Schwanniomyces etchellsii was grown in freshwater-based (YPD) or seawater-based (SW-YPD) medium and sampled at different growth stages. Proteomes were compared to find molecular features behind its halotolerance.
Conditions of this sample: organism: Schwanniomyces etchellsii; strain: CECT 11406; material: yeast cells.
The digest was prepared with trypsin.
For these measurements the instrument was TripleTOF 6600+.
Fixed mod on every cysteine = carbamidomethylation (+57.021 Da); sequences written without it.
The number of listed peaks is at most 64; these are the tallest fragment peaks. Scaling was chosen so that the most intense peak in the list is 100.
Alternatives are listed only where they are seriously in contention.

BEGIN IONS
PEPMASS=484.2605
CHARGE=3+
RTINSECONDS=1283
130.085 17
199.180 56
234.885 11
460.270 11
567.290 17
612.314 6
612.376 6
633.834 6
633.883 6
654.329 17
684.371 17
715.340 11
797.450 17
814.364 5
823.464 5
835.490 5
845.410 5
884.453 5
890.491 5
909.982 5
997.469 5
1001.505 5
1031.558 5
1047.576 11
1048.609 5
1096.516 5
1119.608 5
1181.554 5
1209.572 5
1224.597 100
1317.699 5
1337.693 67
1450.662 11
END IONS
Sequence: IIGREDLSFICK (prob. 99%)
PTMs: only the fixed ones
Calculated mass: 1449.7650 Da
Error: -3.7 ppm
Cleavages seen: 6 of 11
Measured neutral mass: 1449.760 Da
Order not shown by the fragments: G3-D6, I10-K12
Assignments:
y1-NH3	130.085
a2	199.180
y4	567.290
y5	654.329
b6	684.371
b7	797.450
b9	1031.558
y10	1224.597
y11	1337.693